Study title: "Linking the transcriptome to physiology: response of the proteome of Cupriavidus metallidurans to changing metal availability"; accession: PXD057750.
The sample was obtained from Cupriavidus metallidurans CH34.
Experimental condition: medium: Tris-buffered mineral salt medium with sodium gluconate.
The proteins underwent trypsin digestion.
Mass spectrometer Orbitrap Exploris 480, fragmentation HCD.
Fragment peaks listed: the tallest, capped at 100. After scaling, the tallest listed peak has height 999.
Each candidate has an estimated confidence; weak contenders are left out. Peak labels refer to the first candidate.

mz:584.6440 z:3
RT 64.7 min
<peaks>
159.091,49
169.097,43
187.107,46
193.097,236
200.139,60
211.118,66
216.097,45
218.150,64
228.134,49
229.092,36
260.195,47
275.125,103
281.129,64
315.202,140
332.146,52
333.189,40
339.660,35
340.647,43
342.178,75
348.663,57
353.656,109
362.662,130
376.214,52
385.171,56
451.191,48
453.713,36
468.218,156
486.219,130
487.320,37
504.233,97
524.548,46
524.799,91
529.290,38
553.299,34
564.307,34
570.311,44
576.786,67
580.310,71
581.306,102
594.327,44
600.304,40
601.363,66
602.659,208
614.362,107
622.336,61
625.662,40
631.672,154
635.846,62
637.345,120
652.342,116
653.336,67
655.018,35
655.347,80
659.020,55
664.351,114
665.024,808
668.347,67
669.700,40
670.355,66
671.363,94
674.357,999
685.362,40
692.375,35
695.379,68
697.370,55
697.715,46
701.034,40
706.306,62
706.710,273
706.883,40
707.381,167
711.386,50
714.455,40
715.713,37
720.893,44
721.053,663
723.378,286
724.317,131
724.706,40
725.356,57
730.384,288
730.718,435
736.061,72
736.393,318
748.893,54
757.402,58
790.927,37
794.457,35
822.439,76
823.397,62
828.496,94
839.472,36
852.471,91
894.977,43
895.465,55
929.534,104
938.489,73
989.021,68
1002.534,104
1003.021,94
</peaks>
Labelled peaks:
260.195 y2
487.320 y4
601.363 y5
714.455 y6
828.496 y7
929.534 y8
332.146 b2
281.129 b4^2
724.317 b5
362.662 b5^2
823.397 b6
706.306 b5-H2O
353.656 b5-H2O^2
453.713 b7-H2O^2
Top candidate: HH[Carbamidomethyl]QTYVTNLNNLIK [outside chance]; alternatively H[Carbamidomethyl]HQTYVTNLNNLIK [outside chance]; alternatively [Carbamidomethyl]-HHQTYVTNLNNLIK [outside chance]
Too few site-determining ions to place the modification firmly.